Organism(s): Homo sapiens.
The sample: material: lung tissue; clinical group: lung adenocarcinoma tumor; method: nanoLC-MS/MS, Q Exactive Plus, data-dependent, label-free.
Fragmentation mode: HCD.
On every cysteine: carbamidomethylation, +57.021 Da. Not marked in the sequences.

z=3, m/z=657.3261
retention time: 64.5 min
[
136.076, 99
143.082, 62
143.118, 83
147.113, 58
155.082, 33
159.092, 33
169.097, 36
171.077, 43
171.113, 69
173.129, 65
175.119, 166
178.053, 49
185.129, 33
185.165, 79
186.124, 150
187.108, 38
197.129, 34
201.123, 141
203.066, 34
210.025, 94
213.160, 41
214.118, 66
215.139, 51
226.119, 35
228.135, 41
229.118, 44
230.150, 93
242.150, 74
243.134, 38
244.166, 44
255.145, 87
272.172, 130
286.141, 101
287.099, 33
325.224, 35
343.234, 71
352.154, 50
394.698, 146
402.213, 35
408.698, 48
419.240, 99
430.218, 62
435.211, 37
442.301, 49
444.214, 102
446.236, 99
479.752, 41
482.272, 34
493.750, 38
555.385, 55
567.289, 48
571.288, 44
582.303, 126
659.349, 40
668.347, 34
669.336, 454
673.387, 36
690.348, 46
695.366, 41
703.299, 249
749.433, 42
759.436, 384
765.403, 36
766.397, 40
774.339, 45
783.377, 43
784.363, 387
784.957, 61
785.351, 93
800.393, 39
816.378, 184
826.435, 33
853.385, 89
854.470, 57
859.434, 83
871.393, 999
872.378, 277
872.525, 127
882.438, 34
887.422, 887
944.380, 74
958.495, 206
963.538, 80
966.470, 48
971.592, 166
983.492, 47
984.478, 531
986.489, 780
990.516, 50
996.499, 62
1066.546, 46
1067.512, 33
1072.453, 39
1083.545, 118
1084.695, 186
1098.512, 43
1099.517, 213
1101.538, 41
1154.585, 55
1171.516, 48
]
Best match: SSERQDIAVISDSYFPR
Confidence in the match: almost certain
Elemental formula: C85H132N24O30; Calculated mass: 1968.9541 Da; Share of listed intensity explained: 59%; Bond coverage: 11 of 16; From protein: Laminin subunit gamma-1 (LAMC1, P11047); Location: 541-557
Identified fragments:
  871.393 y7
  887.422 b8
  986.489 b9
  984.478 y8
  669.336 y5
  784.363 y6
  703.299 b6
  958.495 a9
  816.378 b7
  175.119 y1
  201.123 internal IS
  272.172 y2
  582.303 y4
  1083.545 y9
  444.214 b8^2+
  136.076 Imm-Y
  419.240 y3
  853.385 y7-18
  255.145 y2-17
  143.118 internal AV-28
  185.165 internal VI-28
  171.113 internal AV
  173.129 internal IS-28
  1154.585 y10
  352.154 b6^2+
  966.470 y8-18
  408.698 b7^2+
  229.118 internal DI
  213.160 internal VI
  493.750 b9^2+
  435.211 b8-18^2+
  402.213 y3-17
  203.066 internal SD
  185.129 internal IA